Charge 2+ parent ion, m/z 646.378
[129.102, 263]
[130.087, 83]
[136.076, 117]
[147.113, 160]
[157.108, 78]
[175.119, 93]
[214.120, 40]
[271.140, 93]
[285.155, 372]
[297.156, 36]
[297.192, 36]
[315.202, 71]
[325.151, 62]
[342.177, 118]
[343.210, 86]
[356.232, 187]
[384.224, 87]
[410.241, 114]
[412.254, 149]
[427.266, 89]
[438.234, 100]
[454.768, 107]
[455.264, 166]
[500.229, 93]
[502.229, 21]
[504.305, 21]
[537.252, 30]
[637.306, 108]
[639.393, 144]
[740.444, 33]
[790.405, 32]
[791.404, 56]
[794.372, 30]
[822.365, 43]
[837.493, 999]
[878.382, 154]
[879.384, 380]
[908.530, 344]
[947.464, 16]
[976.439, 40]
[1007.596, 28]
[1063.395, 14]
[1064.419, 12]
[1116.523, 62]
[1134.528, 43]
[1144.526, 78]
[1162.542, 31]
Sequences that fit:
* LGNVAPTPAKPAR, 0.99
Modifications: none
Molecular formula: C57H98N18O16
Bonds covered: 7 of 12
Taxon: Mus musculus
Observed mass: 1290.741 Da
Peak labels: y1-H2O at 157.11, y1 at 175.12, internal NV at 214.12, internal GNV at 271.14, b3 at 285.16, internal PAK at 297.19, internal GNVA at 342.18, y3 at 343.21, b4 at 384.22, y8-H2O++ at 410.24, a5 at 427.27, b5-NH3 at 438.23, y9++ at 454.77, b5 at 455.26, y10++ at 504.31, y6 at 639.39, y7 at 740.44, y8 at 837.49, y9 at 908.53, y10 at 1007.60
Probable co-eluting peptide: RPMDGTYGPPAK, charge 2, m/z 645.32; its peaks: y1 at 147.11, y3 at 315.20, y4 at 412.25, b4 at 500.23, y8 at 790.41, b8 at 878.38

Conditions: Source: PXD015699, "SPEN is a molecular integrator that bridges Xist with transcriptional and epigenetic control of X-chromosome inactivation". The sample is from Mus musculus. Experimental condition: material: nuclear extract; extract: GFP-trap immunoprecipitate. Protein cleavage by trypsin. The peptide ions were fragmented by HCD; the mass spectrometer was Q Exactive HF-X.